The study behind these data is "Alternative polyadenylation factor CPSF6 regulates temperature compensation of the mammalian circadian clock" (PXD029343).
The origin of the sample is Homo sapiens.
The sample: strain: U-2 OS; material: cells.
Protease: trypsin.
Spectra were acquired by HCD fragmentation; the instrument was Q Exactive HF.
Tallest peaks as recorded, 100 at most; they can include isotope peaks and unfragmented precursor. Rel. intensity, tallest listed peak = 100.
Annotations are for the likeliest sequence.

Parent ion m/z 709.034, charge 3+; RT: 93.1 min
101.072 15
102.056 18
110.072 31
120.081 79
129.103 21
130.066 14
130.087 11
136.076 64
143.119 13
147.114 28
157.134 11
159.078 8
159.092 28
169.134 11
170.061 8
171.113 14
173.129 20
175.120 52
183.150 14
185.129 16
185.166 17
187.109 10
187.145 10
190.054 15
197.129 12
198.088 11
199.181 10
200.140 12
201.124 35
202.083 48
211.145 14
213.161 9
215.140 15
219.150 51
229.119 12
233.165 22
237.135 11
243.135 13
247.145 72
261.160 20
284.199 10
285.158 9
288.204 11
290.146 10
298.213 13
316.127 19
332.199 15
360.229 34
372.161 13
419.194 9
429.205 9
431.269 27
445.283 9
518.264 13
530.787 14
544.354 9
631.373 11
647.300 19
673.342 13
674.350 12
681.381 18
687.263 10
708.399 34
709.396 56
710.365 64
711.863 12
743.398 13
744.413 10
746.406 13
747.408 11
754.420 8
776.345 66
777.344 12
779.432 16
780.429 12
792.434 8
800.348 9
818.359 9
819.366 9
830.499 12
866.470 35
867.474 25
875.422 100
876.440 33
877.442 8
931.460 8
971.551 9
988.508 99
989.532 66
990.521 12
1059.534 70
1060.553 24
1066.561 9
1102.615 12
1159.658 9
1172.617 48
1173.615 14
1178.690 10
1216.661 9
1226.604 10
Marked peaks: 147.11 y1 +K, 779.43 y7, 866.47 y8 +S, 243.14 b2 +EL, 818.36 b7, 931.46 b8 +L, 129.10 y1-H2O, 130.09 y1-NH3, 989.53 y19-H2O 2+, 372.16 b3-H2O, 687.26 b6-H2O, 800.35 b7-H2O, 102.06 a1, 215.14 a2, 136.08 Imm-Y, 780.43 y7 isotope, 819.37 b7 isotope, 867.47 y8 isotope
Hits: {"ELM[+15.9949]GEEILGASLSAPLTSYK": 0.90}
Modifications: oxidation on M3
Matched intensity: 17%
Bonds covered: 6 of 19
Source protein: Leucine--tRNA ligase, cytoplasmic (LARS1, Q9P2J5)
Protein's organism: Homo sapiens
Neutral mass: 2124.080 Da